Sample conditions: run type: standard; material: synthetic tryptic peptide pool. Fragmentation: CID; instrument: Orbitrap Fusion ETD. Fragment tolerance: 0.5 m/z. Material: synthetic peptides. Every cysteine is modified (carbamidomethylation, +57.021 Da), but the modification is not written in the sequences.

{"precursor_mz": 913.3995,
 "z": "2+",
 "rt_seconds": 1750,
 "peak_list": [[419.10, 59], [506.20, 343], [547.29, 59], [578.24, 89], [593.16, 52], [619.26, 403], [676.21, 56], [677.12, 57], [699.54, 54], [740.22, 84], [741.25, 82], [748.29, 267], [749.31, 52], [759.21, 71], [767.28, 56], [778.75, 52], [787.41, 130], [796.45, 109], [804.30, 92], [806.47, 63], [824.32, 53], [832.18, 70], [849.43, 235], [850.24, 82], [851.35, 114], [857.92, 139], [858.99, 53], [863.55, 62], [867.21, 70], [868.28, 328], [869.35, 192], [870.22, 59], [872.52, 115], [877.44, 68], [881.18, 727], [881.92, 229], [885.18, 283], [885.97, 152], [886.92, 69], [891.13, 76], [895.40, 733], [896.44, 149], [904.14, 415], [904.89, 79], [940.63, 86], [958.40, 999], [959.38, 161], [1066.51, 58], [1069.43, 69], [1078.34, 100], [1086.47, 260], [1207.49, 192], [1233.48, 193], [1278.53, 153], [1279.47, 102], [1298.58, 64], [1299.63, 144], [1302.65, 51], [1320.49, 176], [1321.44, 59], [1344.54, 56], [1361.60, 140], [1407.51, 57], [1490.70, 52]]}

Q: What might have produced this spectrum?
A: M[Oxidation]STEQM[Oxidation]QPLELSEDR, very high, 99%

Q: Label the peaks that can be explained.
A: 419.10 (y3) | 506.20 (y4) | 593.16 (b5) | 619.26 (y5) | 740.22 (b6) | 748.29 (y6) | 749.31 (y6 isotope) | 787.41 (y13-H2O++) | 796.45 (y13++) | 868.28 (b7) | 869.35 (b7 isotope) | 904.14 (precursor-H2O++) | 958.40 (y8) | 959.38 (y8 isotope) | 1069.43 (y9-NH3) | 1078.34 (b9) | 1086.47 (y9) | 1207.49 (b10) | 1233.48 (y10) | 1302.65 (b11-H2O) | 1320.49 (b11) | 1321.44 (b11 isotope) | 1344.54 (y11-NH3) | 1361.60 (y11) | 1407.51 (b12) | 1490.70 (y12)

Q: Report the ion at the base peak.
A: The peak at m/z 958.40 is y8: the last 8 residues (PLELSEDR), charge 1+.

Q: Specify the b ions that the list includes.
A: b5, b6, b7, b9, b10, b11 and b12.

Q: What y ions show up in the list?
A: y3, y4, y5, y6, y8, y9, y10, y11, y12 and y13.

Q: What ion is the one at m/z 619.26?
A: The peak at m/z 619.26 comes from y5, that is, the last 5 residues (LSEDR), charge 1+.